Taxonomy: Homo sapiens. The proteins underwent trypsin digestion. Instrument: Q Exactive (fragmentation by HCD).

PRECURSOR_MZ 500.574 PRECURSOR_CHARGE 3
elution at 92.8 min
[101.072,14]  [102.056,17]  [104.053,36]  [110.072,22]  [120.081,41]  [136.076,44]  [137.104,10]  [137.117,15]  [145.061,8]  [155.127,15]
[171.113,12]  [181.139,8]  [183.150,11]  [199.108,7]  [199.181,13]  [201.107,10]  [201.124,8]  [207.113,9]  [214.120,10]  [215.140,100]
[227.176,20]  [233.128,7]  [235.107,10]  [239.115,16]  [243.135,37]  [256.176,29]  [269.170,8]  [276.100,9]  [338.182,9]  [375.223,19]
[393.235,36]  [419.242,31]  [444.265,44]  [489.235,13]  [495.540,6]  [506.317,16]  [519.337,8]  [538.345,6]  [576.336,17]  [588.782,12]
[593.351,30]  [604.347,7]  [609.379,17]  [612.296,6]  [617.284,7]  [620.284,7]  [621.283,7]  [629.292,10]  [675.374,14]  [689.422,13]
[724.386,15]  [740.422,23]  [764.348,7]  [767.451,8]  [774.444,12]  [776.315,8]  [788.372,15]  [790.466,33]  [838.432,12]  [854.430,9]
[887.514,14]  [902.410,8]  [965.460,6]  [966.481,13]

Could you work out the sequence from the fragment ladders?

Given a precursor m/z of 500.574 and a charge of 3+, the neutral mass equals 1498.700 Da.

Series: y; read from: C-terminus; start: water plus a proton (19.018):
y1 155.127: +136.109 = K(+8.01)
y2 256.176: +101.049 = T
y3 393.235: +137.059 = H
y4 506.317: +113.082 = L/I
y5 593.351: +87.034 = S
y6 724.386: +131.035 = M
y7 838.432: +114.046 = N
y8 966.481: +128.049 = Q
Mass difference, last y ion to MH+: 533.23 = a stretch of undetermined residues

b series, N-terminal residue first, counted from a proton (1.007):
b2 243.135: +242.128 = possibly E + L/I, or K + N (order not shown)
b 776.315: +533.180 = a stretch of undetermined residues

The complement of y 966.481 lies 291.10 from b 243.135: a stretch of undetermined residues

Result: (242.128 Da)(291.10 Da)QNMSLHTK(+8), incomplete where a mass is shown. I and L are not distinguished.

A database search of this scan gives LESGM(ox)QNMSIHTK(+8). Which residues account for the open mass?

242.128 Da is LE, whose residues add up to 242.127.
291.10 Da is SGM(ox), whose residues add up to 291.089.
Whole peptide: calculated 1498.700 Da, measured 1498.700.

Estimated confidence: probable
Ions assigned: 101.072 = imm. Q; 102.056 = imm. E; 104.053 = imm. M; 110.072 = imm. H; 137.117 = y1-H2O; 155.127 = y1; 215.140 = a2; 243.135 = b2; 256.176 = y2; 338.182 = int. SIH; 375.223 = y3-H2O; 393.235 = y3; 506.317 = y4; 593.351 = y5; 620.284 = y11-H2O(2+); 629.292 = y11(2+); 724.386 = y6; 776.315 = b7; 838.432 = y7; 966.481 = y8